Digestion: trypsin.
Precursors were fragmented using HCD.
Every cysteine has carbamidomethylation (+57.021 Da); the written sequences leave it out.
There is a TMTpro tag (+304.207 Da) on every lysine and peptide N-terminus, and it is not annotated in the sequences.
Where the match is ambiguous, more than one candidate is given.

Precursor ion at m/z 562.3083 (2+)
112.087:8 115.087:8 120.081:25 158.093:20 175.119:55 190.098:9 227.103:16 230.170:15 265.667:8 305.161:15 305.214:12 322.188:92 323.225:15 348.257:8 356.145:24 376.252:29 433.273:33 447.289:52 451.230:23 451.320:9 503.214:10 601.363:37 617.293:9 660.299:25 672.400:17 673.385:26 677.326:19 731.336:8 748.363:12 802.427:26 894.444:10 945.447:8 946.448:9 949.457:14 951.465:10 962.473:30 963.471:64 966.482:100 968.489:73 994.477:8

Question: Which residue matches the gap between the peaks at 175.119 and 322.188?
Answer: Spacing 147.069 -> phenylalanine (F), residue mass 147.068.

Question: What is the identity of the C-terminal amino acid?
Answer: Residue: arginine (R).

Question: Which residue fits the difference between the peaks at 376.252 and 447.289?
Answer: The spacing of 71.037 matches alanine (A), whose residue mass is 71.037.

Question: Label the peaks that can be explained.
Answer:
y2	322.188
y1	175.119
b2	447.289
b1	376.252
b5	802.427
b4	673.385
y5-NH3	660.299
immonium F	120.081
PEE internal	356.145
y3	451.230
y1-NH3	158.093
y5	677.326
PE internal	227.103
y2-NH3	305.161
cleaved tag	305.214
y6	748.363
PEEF internal	503.214
immonium R-NH3	112.087
a1	348.257
y6-NH3	731.336

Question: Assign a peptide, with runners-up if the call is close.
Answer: AAPEEFR (0.99)

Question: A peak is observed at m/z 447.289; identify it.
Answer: You are looking at b2 at m/z 447.289, which corresponds to the first 2 residues (AA), charge 1+.

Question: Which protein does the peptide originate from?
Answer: Immunoglobulin-binding protein 1 (IGBP1, P78318, Homo sapiens), residues 288 to 294.